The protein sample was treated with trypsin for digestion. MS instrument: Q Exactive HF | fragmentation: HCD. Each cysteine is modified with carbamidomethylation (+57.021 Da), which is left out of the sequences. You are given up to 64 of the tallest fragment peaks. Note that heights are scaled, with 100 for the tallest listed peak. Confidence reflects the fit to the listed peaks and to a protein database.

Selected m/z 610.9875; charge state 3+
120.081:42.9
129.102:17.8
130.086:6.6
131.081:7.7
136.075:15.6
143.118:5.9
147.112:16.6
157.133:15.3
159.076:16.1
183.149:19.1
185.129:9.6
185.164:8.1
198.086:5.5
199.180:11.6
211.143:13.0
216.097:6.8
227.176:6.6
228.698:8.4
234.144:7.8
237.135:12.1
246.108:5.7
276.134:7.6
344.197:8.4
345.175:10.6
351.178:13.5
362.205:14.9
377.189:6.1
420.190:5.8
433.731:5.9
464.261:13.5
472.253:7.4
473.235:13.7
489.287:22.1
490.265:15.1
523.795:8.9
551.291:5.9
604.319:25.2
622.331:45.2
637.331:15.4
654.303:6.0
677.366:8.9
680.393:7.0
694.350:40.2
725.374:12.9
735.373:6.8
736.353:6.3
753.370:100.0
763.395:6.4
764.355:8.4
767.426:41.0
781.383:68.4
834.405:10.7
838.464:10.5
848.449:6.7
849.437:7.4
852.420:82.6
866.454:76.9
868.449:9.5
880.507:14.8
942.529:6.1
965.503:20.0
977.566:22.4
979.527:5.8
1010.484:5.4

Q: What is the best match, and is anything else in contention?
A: VHNLSAMLIASGFQQSK [0.99]

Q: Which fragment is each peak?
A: 147.112 is y1, 234.144 is y2, 362.205 is y3, 490.265 is y4, 637.331 is y5, 694.350 is y6, 781.383 is y7, 852.420 is y8, 965.503 is y9, 237.135 is b2, 351.178 is b3, 464.261 is b4, 551.291 is b5, 622.331 is b6, 753.370 is b7, 377.189 is b7^2, 866.454 is b8, 433.731 is b8^2, 735.373 is b14^2, 129.102 is y1-H2O, 130.086 is y1-NH3, 344.197 is y3-H2O, 345.175 is y3-NH3, 472.253 is y4-H2O, 473.235 is y4-NH3, 764.355 is y7-NH3, 834.405 is y8-H2O, 604.319 is b6-H2O, 848.449 is b8-H2O, 725.374 is a7, 838.464 is a8, 131.081 is int(SA-CO), 157.133 is int(IA-CO), 159.076 is int(SA), 185.129 is int(IA), 198.086 is int(QS-H2O), 199.180 is int(LI-CO), 216.097 is int(QS), 227.176 is int(LI), 276.134 is int(FQ), 420.190 is int(SGFQ), 120.081 is F immonium